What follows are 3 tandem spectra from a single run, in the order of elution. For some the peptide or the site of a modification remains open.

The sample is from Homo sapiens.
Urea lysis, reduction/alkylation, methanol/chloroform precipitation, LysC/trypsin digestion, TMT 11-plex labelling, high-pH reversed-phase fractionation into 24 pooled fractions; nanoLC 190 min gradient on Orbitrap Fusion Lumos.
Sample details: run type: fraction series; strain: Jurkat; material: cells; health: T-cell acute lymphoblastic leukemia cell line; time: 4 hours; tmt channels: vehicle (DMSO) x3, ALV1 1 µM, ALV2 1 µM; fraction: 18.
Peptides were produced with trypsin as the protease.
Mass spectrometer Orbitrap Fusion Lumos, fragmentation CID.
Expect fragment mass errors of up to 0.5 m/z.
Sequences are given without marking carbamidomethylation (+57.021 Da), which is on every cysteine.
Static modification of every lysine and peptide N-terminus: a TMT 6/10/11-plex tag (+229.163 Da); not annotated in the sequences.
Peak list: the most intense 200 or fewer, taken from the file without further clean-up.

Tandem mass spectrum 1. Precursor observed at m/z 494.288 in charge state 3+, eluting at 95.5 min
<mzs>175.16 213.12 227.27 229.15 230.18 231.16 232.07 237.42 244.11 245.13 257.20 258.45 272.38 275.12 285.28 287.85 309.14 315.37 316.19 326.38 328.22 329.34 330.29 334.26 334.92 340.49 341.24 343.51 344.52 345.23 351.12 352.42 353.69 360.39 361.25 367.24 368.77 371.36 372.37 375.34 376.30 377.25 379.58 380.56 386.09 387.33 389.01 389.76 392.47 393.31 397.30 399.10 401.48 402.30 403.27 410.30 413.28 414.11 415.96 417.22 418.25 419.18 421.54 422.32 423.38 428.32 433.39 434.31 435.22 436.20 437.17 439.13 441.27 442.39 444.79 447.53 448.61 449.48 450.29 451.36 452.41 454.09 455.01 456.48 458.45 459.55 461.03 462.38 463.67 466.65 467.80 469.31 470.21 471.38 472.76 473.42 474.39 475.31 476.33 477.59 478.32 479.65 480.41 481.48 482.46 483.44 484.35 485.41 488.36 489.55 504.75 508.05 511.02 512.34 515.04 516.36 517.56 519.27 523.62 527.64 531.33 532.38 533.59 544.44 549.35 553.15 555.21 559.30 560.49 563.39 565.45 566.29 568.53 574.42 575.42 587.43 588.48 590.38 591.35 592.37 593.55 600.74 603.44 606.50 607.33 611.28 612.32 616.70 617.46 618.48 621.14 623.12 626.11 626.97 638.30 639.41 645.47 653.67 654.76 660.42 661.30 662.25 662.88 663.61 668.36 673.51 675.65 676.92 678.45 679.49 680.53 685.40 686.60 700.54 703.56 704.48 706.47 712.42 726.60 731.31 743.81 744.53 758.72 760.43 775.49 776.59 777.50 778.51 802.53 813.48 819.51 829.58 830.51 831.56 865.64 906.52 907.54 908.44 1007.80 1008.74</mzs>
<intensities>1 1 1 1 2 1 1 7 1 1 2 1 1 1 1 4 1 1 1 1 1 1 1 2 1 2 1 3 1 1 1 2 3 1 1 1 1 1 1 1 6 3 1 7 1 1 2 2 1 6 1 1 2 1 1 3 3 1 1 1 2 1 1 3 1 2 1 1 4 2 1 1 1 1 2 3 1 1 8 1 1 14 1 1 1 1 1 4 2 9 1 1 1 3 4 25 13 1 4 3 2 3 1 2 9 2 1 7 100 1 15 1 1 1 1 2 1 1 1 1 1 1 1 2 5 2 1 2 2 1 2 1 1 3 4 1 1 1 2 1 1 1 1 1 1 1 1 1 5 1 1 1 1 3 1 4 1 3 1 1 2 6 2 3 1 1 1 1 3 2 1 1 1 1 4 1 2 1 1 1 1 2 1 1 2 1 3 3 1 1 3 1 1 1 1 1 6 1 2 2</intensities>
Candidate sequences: {"IMTSLLSPPHR": "weak, 55%", "DVFSVETPK with an M+1 precursor": "very weak, 20%"}
More than one peptide fits the precursor and some of the fragments.
Labelled peaks for the first candidate: 343.51 b1, 410.30 y7²⁺, 454.09 y8²⁺, 504.75 y9²⁺, 575.42 b3, 706.47 y6, 819.51 y7

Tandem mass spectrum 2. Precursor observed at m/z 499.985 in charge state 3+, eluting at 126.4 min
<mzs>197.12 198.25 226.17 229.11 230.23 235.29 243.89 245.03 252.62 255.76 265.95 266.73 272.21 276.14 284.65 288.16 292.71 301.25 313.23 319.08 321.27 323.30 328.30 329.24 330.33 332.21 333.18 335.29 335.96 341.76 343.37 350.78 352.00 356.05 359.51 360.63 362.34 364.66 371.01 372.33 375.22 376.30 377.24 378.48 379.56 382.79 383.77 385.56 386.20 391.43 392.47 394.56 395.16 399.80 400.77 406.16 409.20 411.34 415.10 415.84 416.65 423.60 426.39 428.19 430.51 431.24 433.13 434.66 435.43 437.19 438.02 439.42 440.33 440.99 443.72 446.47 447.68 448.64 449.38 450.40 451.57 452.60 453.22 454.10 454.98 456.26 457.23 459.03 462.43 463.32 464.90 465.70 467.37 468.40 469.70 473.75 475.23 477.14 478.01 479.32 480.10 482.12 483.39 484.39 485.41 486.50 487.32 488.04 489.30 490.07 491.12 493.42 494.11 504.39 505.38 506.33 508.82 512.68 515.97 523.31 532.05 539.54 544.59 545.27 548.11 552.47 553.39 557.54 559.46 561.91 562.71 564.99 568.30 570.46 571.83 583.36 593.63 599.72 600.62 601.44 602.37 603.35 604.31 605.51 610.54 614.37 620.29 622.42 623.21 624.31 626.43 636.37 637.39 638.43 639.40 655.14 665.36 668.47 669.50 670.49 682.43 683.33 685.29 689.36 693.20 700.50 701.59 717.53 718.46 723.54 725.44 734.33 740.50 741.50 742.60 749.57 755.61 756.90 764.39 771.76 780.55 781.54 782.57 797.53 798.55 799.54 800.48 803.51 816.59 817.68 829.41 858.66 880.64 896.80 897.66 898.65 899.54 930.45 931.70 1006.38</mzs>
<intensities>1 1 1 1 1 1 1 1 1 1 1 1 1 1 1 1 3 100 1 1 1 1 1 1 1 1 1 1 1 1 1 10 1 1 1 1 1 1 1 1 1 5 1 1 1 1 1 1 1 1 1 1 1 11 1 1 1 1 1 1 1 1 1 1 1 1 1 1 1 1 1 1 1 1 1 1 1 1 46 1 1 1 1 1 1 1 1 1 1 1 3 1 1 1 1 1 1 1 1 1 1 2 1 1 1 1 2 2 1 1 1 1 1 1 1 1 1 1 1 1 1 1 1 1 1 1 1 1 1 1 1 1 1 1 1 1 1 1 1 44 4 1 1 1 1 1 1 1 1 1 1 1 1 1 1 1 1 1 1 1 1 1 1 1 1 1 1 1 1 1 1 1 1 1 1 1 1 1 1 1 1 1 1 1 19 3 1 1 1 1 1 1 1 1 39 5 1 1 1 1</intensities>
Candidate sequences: {"LLNVEVPQK": "very strong, 99%"}
Molecular formula: C63[13C]8H122N14[15N]2O18 | From protein: Inner centromere protein (INCENP, Q9NQS7) | Position in protein: 362-370 | Protein's organism: Homo sapiens
Labelled peaks: 301.25 y3²⁺, 350.78 y4²⁺, 376.30 y1, 377.24 y1+i, 399.80 b5²⁺, 449.38 b6²⁺, 464.90 y6²⁺, 601.44 y3, 602.37 y3+i, 798.55 b5, 799.54 b5+i, 897.66 b6, 898.65 b6+i

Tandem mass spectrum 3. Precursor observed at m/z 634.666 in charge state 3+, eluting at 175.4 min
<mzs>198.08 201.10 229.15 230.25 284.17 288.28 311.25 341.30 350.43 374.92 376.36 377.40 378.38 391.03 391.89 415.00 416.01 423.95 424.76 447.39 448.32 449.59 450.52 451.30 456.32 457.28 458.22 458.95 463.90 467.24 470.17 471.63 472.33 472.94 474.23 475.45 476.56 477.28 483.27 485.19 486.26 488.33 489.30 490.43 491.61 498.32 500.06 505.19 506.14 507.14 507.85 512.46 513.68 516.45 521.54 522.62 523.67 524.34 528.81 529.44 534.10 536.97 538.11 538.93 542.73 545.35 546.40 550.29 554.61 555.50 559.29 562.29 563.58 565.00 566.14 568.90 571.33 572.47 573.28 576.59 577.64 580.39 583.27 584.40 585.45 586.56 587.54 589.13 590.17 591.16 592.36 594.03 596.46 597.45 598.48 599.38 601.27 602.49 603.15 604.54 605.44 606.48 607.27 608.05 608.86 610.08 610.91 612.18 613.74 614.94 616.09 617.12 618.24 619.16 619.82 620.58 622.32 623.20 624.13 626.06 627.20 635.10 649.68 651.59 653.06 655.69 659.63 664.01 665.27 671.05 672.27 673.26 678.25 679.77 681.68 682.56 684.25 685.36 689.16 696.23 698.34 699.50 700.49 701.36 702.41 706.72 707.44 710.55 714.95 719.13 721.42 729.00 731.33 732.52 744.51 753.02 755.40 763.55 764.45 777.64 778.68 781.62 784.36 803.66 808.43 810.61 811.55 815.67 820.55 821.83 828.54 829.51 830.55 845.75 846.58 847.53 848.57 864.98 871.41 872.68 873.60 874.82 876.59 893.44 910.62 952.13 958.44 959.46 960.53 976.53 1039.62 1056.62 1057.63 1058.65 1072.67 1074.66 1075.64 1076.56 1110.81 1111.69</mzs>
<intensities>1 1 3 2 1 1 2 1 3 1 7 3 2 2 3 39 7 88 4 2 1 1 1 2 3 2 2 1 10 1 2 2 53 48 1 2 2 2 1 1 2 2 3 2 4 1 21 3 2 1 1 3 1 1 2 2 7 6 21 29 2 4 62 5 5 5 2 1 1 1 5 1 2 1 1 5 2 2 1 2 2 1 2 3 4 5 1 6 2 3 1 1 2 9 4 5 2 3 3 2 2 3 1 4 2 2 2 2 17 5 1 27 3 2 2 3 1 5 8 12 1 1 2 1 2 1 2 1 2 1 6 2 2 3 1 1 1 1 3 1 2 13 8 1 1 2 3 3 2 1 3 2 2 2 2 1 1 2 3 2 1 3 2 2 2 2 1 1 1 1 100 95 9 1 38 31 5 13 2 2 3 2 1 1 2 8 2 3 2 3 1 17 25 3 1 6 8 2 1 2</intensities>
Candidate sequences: {"LLENM[+15.9949]PMPWEQIR": "very strong, 99%"}
Molecular formula: C82[13C]4H137N20[15N]O23S2 | From protein: Pre-mRNA-processing-splicing factor 8 (PRPF8, Q6P2Q9) | Position in protein: 102-114 | Protein's organism: Homo sapiens
Labelled peaks: 415.00 y6²⁺, 423.95 b5²⁺, 456.32 b2, 472.33 b6²⁺, 528.81 y8²⁺ or b7-H2O²⁺, 538.11 b7²⁺, 545.35 y4, 546.40 y4+i, 585.45 b3, 699.50 b4, 828.54 y6, 846.58 b5, 959.46 y7, 960.53 y7+i, 1056.62 y8, 1057.63 b7-NH3, 1058.65 b7-NH3+i, 1074.66 b7